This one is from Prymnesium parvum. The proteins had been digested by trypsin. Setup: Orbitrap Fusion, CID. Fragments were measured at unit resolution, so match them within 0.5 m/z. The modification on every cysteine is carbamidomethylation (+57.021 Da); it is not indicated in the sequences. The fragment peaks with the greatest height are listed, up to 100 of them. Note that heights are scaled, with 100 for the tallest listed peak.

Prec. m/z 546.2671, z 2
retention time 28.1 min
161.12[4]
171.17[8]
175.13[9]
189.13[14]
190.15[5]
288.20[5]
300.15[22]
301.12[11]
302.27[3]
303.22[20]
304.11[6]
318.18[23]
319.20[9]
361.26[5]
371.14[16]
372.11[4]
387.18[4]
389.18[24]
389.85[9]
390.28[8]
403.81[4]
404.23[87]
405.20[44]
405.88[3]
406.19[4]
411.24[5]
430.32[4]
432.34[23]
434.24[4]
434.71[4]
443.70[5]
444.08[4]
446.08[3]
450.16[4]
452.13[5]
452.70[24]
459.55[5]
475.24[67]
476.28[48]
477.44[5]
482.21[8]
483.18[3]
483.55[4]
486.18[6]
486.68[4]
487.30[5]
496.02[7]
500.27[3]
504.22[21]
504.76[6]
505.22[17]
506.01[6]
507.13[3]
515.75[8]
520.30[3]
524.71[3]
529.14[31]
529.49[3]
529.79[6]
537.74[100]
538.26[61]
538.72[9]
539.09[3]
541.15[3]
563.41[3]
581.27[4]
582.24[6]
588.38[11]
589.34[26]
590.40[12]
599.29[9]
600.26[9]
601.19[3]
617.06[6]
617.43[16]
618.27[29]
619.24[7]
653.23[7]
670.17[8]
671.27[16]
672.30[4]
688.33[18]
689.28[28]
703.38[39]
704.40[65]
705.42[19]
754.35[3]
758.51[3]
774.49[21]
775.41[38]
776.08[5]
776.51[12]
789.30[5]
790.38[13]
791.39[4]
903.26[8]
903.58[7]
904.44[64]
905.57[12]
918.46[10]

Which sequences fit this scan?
{"TSEADLATQR": "99%"}

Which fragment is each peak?
175.13 y1 | 303.22 y2 | 404.23 y3 | 475.24 y4 | 588.38 y5 | 703.38 y6 | 774.49 y7 | 189.13 b2 | 318.18 b3 | 389.18 b4 | 504.22 b5 | 617.43 b6 | 688.33 b7 | 789.30 b8 | 387.18 y3-NH3 | 171.17 b2-H2O | 300.15 b3-H2O | 371.14 b4-H2O | 486.18 b5-H2O | 599.29 b6-H2O | 161.12 a2 | 361.26 a4 | 589.34 a6 | 537.74 prec-H2O++ | 372.11 b4-H2O isotope

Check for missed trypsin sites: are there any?
The peptide contains none.

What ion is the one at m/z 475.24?
At m/z 475.24: y4, corresponding to the last 4 residues (ATQR), charge 1+.

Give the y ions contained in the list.
y1, y2, y3, y4, y5, y6 and y7.